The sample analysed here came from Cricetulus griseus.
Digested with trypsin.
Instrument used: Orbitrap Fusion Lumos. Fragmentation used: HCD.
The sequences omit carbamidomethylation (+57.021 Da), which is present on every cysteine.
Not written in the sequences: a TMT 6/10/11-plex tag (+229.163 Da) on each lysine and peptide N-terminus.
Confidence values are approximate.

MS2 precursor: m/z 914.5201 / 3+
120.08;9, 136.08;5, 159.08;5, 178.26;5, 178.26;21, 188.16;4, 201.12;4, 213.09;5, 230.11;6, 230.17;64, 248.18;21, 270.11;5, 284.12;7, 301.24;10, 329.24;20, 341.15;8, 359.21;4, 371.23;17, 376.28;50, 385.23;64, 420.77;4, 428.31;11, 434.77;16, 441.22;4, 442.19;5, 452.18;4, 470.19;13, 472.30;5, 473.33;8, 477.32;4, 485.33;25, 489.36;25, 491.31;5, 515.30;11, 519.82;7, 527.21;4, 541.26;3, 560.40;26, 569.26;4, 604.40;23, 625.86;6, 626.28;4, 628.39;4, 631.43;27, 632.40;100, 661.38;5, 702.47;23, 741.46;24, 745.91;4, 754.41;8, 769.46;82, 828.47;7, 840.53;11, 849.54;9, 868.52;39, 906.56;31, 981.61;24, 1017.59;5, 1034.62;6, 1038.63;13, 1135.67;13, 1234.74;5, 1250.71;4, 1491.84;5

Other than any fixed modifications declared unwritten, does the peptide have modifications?
Yes. Modification list: deamidation on N10.

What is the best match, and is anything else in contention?
VVGFHVLGPN[+0.9840]AGEVTQGFAAALK (98%)

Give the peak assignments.
376.28 (y1), 489.36 (y2), 560.40 (y3), 631.43 (y4), 702.47 (y5), 849.54 (y6), 906.56 (y7), 1034.62 (y8), 1234.74 (y10), 1491.84 (y13), 329.24 (b1), 428.31 (b2), 485.33 (b3), 632.40 (b4), 769.46 (b5), 385.23 (b5^2), 868.52 (b6), 434.77 (b6^2), 981.61 (b7), 491.31 (b7^2), 1038.63 (b8), 519.82 (b8^2), 1250.71 (b10), 625.86 (b10^2), 661.38 (b11^2), 754.41 (b13^2), 1017.59 (y8-17), 301.24 (a1), 604.40 (a4), 741.46 (a5), 840.53 (a6), 201.12 (internal VT), 213.09 (internal PN[+0.9840]), 230.11 (internal TQ), 270.11 (internal GPN[+0.9840]), 284.12 (internal PN[+0.9840]A), 341.15 (internal GPN[+0.9840]A), 441.22 (internal VGFH), 470.19 (internal PN[+0.9840]AGE), 569.26 (internal PN[+0.9840]AGEV), 120.08 (F immonium), 230.17 (whole tag)

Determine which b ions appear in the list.
b1, b2, b3, b4, b5, b6, b7, b8, b10, b11 and b13.

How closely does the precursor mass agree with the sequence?
With a calculated m/z of 914.5179, the error comes to +2.4 ppm.